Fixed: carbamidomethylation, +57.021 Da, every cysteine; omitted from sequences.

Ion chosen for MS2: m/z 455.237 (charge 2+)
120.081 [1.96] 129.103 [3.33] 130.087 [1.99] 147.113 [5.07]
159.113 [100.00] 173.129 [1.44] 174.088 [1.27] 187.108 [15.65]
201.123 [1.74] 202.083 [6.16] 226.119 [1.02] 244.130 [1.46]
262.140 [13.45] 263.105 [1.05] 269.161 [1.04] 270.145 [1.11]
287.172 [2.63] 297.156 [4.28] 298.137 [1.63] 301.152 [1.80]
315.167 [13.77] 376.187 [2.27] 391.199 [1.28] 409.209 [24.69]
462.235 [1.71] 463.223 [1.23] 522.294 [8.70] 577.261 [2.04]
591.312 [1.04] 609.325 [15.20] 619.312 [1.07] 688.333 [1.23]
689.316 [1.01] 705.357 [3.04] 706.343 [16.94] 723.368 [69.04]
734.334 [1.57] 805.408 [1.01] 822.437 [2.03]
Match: SVNSLFDK [very strong, 99%]
Modified residues: none
Monoisotopic mass: 908.4603 Da
Intensity explained: 96%
Bond coverage: 7 of 7
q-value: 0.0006
Protein's organism: Trichoplusia ni
Order not shown by the fragments: none
Fragment ions:
* 120.081 = imm F
* 129.103 = y1-H2O+
* 130.087 = y1-NH3+
* 147.113 = y1+
* 159.113 = a2+
* 173.129 = internal SL-CO
* 174.088 = internal NS-CO
* 187.108 = b2+
* 201.123 = internal SL
* 202.083 = internal NS
* 244.130 = y2-H2O+
* 262.140 = y2+
* 263.105 = internal FD
* 297.156 = internal NSL-H2O
* 301.152 = b3+
* 315.167 = internal NSL
* 376.187 = internal LFD
* 391.199 = y3-H2O+
* 409.209 = y3+
* 462.235 = internal NSLF
* 463.223 = internal SLFD
* 522.294 = y4+
* 591.312 = y5-H2O+
* 609.325 = y5+
* 705.357 = y6-H2O+
* 706.343 = y6-NH3+
* 723.368 = y6+
* 805.408 = y7-NH3+
* 822.437 = y7+

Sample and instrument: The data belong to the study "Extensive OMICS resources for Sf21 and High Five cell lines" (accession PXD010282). The study covers Spodoptera frugiperda and Trichoplusia ni. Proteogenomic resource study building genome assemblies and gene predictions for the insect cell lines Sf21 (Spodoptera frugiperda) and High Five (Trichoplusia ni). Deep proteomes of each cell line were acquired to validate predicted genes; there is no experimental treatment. Experimental condition: strain: High Five; material: cells; extract: tryptic peptides, high pH reversed-phase prefractionated; method: MaxQuant Andromeda peak list, HCD FTMS. The enzyme used for digestion was trypsin. Peaks come from MaxQuant's processed lists, in which most multiply charged fragments are given as 1+.